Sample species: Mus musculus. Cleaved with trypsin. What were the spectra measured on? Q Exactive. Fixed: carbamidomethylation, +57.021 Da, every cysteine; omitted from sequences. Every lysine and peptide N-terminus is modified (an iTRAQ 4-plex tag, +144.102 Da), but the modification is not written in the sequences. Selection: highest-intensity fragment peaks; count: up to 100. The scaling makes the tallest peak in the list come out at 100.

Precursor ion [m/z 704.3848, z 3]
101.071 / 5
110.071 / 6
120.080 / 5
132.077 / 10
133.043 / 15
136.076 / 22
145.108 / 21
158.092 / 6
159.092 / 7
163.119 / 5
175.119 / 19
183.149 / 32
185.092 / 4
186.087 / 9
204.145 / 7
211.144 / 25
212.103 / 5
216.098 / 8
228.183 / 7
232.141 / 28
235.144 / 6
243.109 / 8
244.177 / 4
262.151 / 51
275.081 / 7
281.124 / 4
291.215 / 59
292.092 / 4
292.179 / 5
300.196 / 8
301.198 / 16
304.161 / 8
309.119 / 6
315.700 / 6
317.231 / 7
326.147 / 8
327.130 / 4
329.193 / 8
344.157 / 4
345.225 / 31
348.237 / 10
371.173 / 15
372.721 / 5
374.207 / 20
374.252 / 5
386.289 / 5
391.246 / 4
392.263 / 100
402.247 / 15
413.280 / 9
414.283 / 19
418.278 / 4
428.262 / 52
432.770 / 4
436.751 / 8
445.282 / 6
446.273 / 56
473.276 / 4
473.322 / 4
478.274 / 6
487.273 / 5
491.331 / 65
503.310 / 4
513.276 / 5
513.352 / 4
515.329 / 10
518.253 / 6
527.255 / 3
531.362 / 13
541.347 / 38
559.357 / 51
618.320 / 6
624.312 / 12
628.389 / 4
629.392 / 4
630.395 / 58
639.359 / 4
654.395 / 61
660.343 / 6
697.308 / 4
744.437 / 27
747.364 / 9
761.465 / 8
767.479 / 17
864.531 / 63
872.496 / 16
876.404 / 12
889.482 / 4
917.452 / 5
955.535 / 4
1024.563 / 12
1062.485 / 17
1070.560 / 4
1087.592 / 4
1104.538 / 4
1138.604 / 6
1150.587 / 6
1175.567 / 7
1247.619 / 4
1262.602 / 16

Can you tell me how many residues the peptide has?
16 residues in total.

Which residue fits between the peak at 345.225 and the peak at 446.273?
Measured gap 101.048 versus residue mass 101.048: a match to threonine (T).

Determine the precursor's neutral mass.
Multiplying (m/z − 1.00728) by 3 gives a neutral mass of 2110.133 Da.

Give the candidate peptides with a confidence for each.
SITIANQTNCPLYVTK [99%]

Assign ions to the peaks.
y2 (392.263), y3 (491.331), y6 (864.531), y4 (654.395), y1 (291.215), b5 (630.395), b3 (446.273), b3-H2O (428.262), b4 (559.357), b4-H2O (541.347), internal PL-CO (183.149), b2 (345.225), b1 (232.141), b6 (744.437), internal PL (211.144), imm(Y) (136.076), tag ion (145.108), internal PLY (374.207), y5 (767.479), b7 (872.496), imm(C(cam)) (133.043), internal CPL (371.173), a4 (531.362), y7 (1024.563), internal AN (186.087), internal TN (216.098), internal NQ (243.109), internal NQT-H2O (326.147), internal NC (275.081), a1 (204.145), a2 (317.231), y8 (1138.604), internal AN-CO (158.092), y2-H2O (374.252), imm(Q) (101.071), a3 (418.278), internal PLYV (473.276), internal NQT (344.157), b9 (1087.592), y3-H2O (473.322), b9-NH3 (1070.560), b8-H2O (955.535), b10 (1247.619), y6²⁺ (432.770)

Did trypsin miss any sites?
No.

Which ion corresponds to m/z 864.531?
Ion y6 is the peak at m/z 864.531: the last 6 residues (PLYVTK), charge 1+.